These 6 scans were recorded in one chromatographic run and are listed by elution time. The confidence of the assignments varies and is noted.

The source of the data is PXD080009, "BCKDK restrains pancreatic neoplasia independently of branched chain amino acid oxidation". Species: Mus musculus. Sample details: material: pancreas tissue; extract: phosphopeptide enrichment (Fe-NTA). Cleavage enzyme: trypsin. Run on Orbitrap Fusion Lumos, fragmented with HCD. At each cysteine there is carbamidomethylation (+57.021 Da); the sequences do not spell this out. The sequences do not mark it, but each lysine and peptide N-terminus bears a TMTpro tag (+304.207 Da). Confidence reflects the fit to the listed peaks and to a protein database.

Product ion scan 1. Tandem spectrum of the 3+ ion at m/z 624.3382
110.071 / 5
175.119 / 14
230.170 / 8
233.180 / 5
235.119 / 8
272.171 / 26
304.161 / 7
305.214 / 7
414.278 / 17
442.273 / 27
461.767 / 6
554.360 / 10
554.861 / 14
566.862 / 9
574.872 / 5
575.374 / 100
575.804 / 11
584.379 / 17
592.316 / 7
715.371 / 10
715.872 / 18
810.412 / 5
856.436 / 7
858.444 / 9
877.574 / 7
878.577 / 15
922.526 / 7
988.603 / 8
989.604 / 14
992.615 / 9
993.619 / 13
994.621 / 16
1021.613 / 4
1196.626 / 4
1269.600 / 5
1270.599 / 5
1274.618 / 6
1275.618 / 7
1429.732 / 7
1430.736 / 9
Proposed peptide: HPHTGDGKEER
Confidence in the match: 0.90
Alternative assignments: n/a
What each peak is: 442.27: b1, 414.28: a1, 175.12: y1, 715.37: y10++, 1430.74: y10 isotope, 304.16: y2, 305.21: cleaved tag, 1429.73: y10, 922.53: y5, 461.77: y5++, 110.07: H immonium

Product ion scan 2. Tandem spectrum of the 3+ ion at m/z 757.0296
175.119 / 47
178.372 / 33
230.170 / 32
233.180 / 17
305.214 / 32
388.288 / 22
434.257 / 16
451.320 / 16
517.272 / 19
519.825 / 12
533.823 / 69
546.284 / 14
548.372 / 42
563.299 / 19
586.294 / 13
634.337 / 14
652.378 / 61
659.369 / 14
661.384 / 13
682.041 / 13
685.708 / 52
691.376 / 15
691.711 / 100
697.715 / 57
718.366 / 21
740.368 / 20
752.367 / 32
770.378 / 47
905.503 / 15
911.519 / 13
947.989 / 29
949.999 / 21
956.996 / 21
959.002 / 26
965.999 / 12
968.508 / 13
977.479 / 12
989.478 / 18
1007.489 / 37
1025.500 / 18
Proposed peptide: EEAKPAS(+79.97)PSS(+79.97)VQDR
Confidence in the match: 0.90
Alternative assignments: EEAKPAS(+79.97)PS(+79.97)SVQDR 0.10
The doubt is over which residue is modified.
What each peak is (first sequence): 533.82: b4++, 652.38: b7-H3PO4++, 175.12: y1, 770.38: y7-H3PO4, 305.21: cleaved tag, 563.30: b2, 517.27: y4, 434.26: b1, 634.34: b3, 586.29: y5-H3PO4

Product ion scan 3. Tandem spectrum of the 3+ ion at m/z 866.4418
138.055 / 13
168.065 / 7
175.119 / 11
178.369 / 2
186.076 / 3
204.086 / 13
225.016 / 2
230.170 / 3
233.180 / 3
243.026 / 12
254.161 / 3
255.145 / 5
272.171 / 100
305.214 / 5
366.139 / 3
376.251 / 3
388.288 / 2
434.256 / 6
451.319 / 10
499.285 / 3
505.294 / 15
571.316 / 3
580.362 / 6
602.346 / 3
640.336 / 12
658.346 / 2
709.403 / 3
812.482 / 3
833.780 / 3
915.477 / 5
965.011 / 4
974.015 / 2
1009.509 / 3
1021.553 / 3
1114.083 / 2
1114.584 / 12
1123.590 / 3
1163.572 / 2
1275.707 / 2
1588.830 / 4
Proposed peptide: EHSPS(+79.97)ESEKEVVIADPR
Confidence in the match: 0.45
Alternative assignments: EHSPSES(+79.97)EKEVVIADPR 0.35; EHS(+79.97)PSESEKEVVIADPR 0.15
The doubt is over which residue is modified.
What each peak is (first sequence): 272.17: y2, 1114.58: b15-H3PO4++, 640.34: b3-H2O, 175.12: y1, 434.26: b1, 255.15: y2-NH3, 915.48: b11-H3PO4++, 305.21: cleaved tag, 965.01: b12-H3PO4++, 1021.55: b13-H3PO4++, 254.16: y2-H2O, 571.32: b2, 833.78: p-H3PO4+++, 658.35: b3, 1163.57: b15++

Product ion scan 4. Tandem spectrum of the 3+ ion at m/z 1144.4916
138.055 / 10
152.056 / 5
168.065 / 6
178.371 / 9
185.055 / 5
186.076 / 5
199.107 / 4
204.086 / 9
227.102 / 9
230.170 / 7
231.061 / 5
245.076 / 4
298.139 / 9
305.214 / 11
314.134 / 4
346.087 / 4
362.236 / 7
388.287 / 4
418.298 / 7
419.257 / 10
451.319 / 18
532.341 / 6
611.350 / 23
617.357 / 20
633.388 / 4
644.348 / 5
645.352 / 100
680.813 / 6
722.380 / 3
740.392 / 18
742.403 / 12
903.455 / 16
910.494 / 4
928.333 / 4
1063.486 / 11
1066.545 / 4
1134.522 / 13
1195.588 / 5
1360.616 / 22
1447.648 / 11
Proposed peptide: GGPEPPASS(+79.97)EM(+15.99)DDNSLSPEACYECK
Confidence in the match: 0.55
Alternative assignments: GGPEPPAS(+79.97)SEM(+15.99)DDNSLSPEACYECK 0.35; GGPEPPASSEM(+15.99)DDNS(+79.97)LSPEACYECK 0.05
The doubt is over which residue is modified.
What each peak is (first sequence): 645.35: b4, 611.35: y2, 1360.62: y8, 617.36: a4, 740.39: y3, 451.32: y1, 903.46: y4, 1134.52: y6, 742.40: b5, 1063.49: y5, 1447.65: y9, 305.21: cleaved tag, 419.26: b2, 227.10: PE internal, 298.14: PEA internal, 362.24: b1, 680.81: y8++, 231.06: DD internal, 1195.59: b10-H3PO4, 910.49: b7, 1066.55: b9-H3PO4, 314.13: SPE internal, 199.11: PE-CO internal, 722.38: y3-H2O

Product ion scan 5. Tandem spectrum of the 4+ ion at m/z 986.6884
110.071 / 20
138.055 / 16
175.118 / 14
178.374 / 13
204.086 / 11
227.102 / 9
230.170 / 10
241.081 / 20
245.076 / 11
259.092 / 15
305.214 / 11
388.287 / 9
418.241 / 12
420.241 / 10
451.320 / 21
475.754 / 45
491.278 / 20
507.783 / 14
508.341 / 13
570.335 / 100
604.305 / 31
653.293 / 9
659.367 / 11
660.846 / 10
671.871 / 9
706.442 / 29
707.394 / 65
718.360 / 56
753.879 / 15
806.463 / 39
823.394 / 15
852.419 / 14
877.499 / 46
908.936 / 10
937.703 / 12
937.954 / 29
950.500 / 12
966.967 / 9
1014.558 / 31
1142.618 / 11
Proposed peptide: RGTFS(+79.97)DQELDAQS(+79.97)LDDEDDSLQHAVHPALNR
Confidence in the match: 0.65
Alternative assignments: RGT(+79.97)FSDQELDAQS(+79.97)LDDEDDSLQHAVHPALNR 0.30
The doubt is over which residue is modified.
What each peak is (first sequence): 570.34: y5, 707.39: y6, 718.36: b10-H3PO4++, 877.50: y8, 475.75: b6-H3PO4++, 806.46: y7, 1014.56: y9, 604.31: b8-H3PO4++, 110.07: H immonium, 753.88: b11-H3PO4++, 175.12: y1, 507.78: y9++, 418.24: b5-H3PO4++, 950.50: b6-H3PO4, 305.21: cleaved tag, 245.08: DE internal, 1142.62: y10, 660.85: b9-H3PO4++, 908.94: y16++, 671.87: y12++, 653.29: b8++

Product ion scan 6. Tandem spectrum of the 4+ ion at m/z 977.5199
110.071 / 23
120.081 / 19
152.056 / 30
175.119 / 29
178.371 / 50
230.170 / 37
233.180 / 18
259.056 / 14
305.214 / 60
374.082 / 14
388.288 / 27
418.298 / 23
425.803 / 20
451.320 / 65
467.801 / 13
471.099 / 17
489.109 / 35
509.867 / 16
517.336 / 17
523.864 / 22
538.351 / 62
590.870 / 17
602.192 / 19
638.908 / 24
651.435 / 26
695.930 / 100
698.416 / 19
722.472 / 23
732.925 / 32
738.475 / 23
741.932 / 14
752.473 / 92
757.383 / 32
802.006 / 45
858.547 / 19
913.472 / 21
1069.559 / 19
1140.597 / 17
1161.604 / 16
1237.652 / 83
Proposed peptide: IKPVTENLVLPSHTGFCQSS(+79.97)GDEALSK
Confidence in the match: 0.30
Alternative assignments: IKPVTENLVLPSHTGFCQS(+79.97)SGDEALSK 0.25; IKPVTENLVLPS(+79.97)HTGFCQSSGDEALSK 0.20; IKPVTENLVLPSHT(+79.97)GFCQSSGDEALSK 0.10
The doubt is over which residue is modified.
What each peak is (first sequence): 695.93: b7++, 752.47: b8++, 451.32: y1, 538.35: y2, 305.21: cleaved tag, 802.01: b9++, 651.44: y3, 638.91: b6++, 110.07: H immonium, 722.47: y4, 418.30: b1, 523.86: b4++, 425.80: b2++, 858.55: b10++, 120.08: F immonium